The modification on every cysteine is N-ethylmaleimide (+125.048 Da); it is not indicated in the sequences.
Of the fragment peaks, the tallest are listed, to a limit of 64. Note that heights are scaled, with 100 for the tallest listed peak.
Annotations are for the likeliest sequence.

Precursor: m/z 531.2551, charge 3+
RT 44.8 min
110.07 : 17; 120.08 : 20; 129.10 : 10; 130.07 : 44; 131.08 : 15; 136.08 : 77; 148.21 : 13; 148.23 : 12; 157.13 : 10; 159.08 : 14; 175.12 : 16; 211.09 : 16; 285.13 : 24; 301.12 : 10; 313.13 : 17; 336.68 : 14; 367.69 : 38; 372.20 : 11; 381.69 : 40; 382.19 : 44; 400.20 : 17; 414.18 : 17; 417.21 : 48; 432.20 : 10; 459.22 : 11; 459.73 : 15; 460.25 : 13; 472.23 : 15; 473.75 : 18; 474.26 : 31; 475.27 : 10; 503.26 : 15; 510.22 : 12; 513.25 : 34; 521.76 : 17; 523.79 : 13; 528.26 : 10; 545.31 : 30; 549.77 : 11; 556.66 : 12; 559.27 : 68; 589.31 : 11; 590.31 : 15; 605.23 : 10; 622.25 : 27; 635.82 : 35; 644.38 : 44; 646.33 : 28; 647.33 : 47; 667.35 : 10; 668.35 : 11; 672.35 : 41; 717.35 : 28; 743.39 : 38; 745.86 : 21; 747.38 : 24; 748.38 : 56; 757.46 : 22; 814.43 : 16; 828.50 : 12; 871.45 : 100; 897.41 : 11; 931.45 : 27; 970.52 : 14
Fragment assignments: {"871.45": "y9", "136.08": "immonium Y", "559.27": "y5", "672.35": "y6", "743.39": "y7", "635.82": "y13 2+", "717.35": "y14 2+", "622.25": "b6", "745.86": "y15 2+", "110.07": "immonium H", "814.43": "y8", "472.23": "y4", "131.08": "a2", "970.52": "y10", "159.08": "b2", "336.68": "y6 2+", "372.20": "y7 2+", "605.23": "b6-NH3", "129.10": "y1-H2O", "301.12": "GNE internal"}
Interpretation: TGYGNEVGAAISGHMK
ID confidence: 0.99
Chemical formula: C67H106N20O23S | Theoretical neutral mass: 1590.7460 Da | Explained intensity: 38% | Backbone bonds with an ion: 10 of 15 | Observed mass: 1590.743 Da | Order not shown by the fragments: G4-E6, G13-K16

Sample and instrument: Species in the dataset: Yarrowia lipolytica and Rhodotorula toruloides. Sample conditions: strain: IFO0880; material: cells; method: label-free data-dependent acquisition, Orbitrap Fusion Lumos. The peptides result from digestion with trypsin. Ion dissociation was performed by HCD.